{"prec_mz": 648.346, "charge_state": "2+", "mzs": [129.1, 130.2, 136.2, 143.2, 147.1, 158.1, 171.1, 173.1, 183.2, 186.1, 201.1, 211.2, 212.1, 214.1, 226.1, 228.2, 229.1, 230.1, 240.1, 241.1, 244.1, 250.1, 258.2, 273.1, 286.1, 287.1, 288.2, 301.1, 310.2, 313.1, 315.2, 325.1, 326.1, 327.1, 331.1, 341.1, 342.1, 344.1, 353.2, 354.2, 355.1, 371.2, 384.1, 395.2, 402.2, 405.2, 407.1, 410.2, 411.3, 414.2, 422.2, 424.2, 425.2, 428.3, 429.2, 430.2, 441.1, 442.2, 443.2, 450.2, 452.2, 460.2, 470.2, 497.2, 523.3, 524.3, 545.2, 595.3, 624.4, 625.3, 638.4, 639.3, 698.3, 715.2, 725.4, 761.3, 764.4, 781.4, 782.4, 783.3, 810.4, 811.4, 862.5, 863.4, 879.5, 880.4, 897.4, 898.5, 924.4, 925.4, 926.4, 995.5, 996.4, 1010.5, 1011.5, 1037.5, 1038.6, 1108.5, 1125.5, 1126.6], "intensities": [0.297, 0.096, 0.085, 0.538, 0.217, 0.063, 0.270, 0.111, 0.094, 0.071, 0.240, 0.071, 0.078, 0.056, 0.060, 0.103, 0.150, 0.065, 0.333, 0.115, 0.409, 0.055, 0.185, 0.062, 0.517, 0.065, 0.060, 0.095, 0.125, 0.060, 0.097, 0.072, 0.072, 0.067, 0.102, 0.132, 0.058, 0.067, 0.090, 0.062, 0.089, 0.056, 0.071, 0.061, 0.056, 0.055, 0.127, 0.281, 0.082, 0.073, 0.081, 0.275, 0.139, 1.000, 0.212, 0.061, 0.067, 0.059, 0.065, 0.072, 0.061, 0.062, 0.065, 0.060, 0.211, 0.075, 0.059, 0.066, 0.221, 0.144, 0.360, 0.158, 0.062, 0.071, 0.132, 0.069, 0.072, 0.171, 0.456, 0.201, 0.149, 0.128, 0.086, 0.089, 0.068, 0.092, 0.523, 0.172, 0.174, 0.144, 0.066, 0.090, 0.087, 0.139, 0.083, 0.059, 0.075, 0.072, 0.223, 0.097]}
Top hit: GIDLDGSPIPSPK [99%]
PTMs: none | Elemental formula: C57H94N14O20 | Matched intensity: 52% | Bond coverage: 10 of 12 | Protein's organism: Trichodesmium erythraeum
Peak identities: 147.1 -> y1; 244.1 -> y2; 331.1 -> y3; 428.3 -> y4; 638.4 -> y6; 725.4 -> y7; 782.4 -> y8; 897.4 -> y9; 1010.5 -> y10; 1125.5 -> y11; 171.1 -> b2; 286.1 -> b3; 129.1 -> y1-H2O; 226.1 -> y2-H2O; 313.1 -> y3-H2O; 410.2 -> y4-H2O; 523.3 -> y5-H2O; 764.4 -> y8-H2O; 879.5 -> y9-H2O; 880.4 -> y9-NH3; 1108.5 -> y11-NH3; 143.2 -> a2; 258.2 -> a3; 371.2 -> a4; 411.3 -> y4-H2O 13C; 429.2 -> y4 13C; 783.3 -> y8 13C; 898.5 -> y9 13C; 1011.5 -> y10 13C; 1126.6 -> y11 13C

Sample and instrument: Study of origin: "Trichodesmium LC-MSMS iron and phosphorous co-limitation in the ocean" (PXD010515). Source organism: Trichodesmium erythraeum IMS101. Conditions of this sample: strain: IMS101. The digest was prepared with trypsin. Measured on Orbitrap Fusion. Expect fragment mass errors of up to 0.5 m/z.